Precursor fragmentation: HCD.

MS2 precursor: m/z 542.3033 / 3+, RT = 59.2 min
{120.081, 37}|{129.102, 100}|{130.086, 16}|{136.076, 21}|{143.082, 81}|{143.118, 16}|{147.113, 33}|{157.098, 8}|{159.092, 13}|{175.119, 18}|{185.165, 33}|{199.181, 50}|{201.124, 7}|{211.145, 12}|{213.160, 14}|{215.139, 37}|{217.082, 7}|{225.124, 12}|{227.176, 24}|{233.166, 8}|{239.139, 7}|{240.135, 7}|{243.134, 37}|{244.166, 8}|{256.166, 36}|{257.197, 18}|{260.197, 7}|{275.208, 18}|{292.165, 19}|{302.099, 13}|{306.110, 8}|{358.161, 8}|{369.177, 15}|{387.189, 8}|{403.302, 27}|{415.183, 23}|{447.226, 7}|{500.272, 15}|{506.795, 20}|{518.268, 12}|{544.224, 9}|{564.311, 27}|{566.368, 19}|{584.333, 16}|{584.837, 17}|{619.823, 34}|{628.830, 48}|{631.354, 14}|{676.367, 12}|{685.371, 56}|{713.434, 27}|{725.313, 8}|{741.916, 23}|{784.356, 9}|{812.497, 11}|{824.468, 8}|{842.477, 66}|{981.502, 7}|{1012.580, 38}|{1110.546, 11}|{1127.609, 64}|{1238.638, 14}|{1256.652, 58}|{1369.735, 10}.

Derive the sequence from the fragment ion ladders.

The precursor's neutral mass is 1623.888 Da, given m/z 542.3033 and charge 3+.

y series, C-terminal residue first, counted from water plus a proton (19.018):
y1 147.113: +128.095 = K
y2 275.208: +128.095 = K
y3 403.302: +128.094 = K
y4 566.368: +163.066 = Y
y5 713.434: +147.066 = F
y6 842.477: +129.043 = E
y8 1012.580: +170.103 = a gap consistent with A + V, or G + L/I
y9 1127.609: +115.029 = D
y10 1256.652: +129.043 = E
y11 1369.735: +113.083 = L/I
The last y ion falls 255.16 short of MH+, which corresponds to a gap consistent with R + V

Starting from a proton (1.007), the b series reads from the N-terminus:
b ion 143.082: +142.075 = maybe A + A
b ion 256.166: +113.084 = L/I

What the steps support is <142.075>LLED<170.103>EFYKKK; they leave the rest open. L is written for L/I.

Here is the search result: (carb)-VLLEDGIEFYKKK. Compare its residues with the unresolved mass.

Gap 142.075 -> (carb)-V (142.074)
Gap 170.103 -> GI (170.106)
The whole peptide comes to 1623.887 Da, against 1623.888 measured.

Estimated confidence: 99%
Matched peaks:
- 147.113: y1
- 275.208: y2
- 403.302: y3
- 566.368: y4
- 713.434: y5
- 842.477: y6
- 1012.580: y8
- 506.795: y8²⁺
- 1127.609: y9
- 564.311: y9²⁺
- 1256.652: y10
- 628.830: y10²⁺
- 1369.735: y11
- 685.371: y11²⁺
- 741.916: y12²⁺
- 143.082: b1
- 256.166: b2
- 129.102: y1-H2O
- 130.086: y1-NH3
- 257.197: y2-H2O
- 824.468: y6-H2O
- 1238.638: y10-H2O
- 619.823: y10-H2O²⁺
- 676.367: y11-H2O²⁺
- 199.181: int. LL-CO
- 215.139: int. LE-CO
- 225.124: int. LE-H2O
- 227.176: int. LL
- 243.134: int. LE
- 292.165: int. YK
- 302.099: int. EDG
- 358.161: int. LED
- 415.183: int. LEDG
- 447.226: int. GIEF
- 120.081: Imm-F
- 136.076: Imm-Y